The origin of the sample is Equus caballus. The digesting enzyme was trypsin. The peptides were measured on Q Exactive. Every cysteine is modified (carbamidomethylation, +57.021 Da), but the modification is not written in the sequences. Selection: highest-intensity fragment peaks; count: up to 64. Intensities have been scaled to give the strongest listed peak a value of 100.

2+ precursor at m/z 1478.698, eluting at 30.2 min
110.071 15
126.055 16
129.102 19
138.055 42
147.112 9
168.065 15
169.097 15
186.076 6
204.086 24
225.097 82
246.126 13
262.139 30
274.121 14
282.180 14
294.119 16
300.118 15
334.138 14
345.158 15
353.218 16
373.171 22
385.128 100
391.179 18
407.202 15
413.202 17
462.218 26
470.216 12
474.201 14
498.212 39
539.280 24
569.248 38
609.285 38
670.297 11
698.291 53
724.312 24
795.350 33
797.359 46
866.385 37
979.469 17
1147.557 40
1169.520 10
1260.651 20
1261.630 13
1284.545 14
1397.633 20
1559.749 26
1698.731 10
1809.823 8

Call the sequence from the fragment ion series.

Precursor (2+) at m/z 1478.698: neutral mass 2955.381 Da.

The y series is read from the C-terminus and starts from water plus a proton (19.018):
y1 147.112: +128.094 = K
y2 262.139: +115.027 = D
y3 391.179: +129.040 = E
y4 462.218: +71.039 = A
y5 609.285: +147.067 = F
y6 724.312: +115.027 = D
y7 795.350: +71.038 = A
y8 866.385: +71.035 = A
y9 979.469: +113.084 = L/I
y11 1147.557: +168.088 = possibly A + P (order not shown)
y12 1260.651: +113.094 = L/I
y ion 1559.749: +299.098 = a stretch of undetermined residues
Gap between the last y ion and the whole peptide (MH+): 1396.64 = a stretch of undetermined residues

b series, N-terminal end first, starting from the mass of a proton (1.007):
b2 225.097: +224.090 = possibly H + S (order not shown)
b3 385.128: +160.031 = C(+57.02)
b4 498.212: +113.084 = L/I
b5 569.248: +71.036 = A
b6 698.291: +129.043 = E
b7 797.359: +99.068 = V
b ion 1169.520: +372.161 = maybe W + W
b ion 1284.545: +115.025 = D
b ion 1397.633: +113.088 = L/I
b ion 1809.823: +412.190 = a stretch of undetermined residues

Together the steps give [224.090 Da]CLAEV[372.161 Da]DL[299.098 Da]L[168.088 Da]LAADFAEDK, with each open stretch written as its mass. L is written for L/I.

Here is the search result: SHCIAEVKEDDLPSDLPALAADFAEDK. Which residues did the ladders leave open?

224.090 Da is SH, whose residues add up to 224.091.
372.161 Da is KED, whose residues add up to 372.164.
299.098 Da is PSD, whose residues add up to 299.112.
168.088 Da is PA, whose residues add up to 168.090.
Peptide mass: 2955.381 Da (calculated).

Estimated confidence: 99%
Assignments:
  385.128 b3
  225.097 b2
  698.291 b6
  797.359 b7
  1147.557 y11
  498.212 b4
  609.285 y5
  569.248 b5
  866.385 y8
  795.350 y7
  262.139 y2
  462.218 y4
  1559.749 y15
  724.312 y6
  539.280 internal-PALAAD
  373.171 y3-H2O
  1397.633 b12
  1260.651 y12
  129.102 y1-H2O
  391.179 y3
  413.202 internal-DLPS
  979.469 y9
  353.218 internal-PALA
  300.118 internal-PSD
  169.097 internal-PA
  110.071 immonium H
  345.158 internal-CIA
  282.180 internal-LPA
  1284.545 b11
  474.201 internal-CIAE
  334.138 internal-ADF
  274.121 internal-CI
  246.126 internal-CI-CO
  470.216 a4
  670.297 a6
  1169.520 b10
  147.112 y1
  1809.823 b16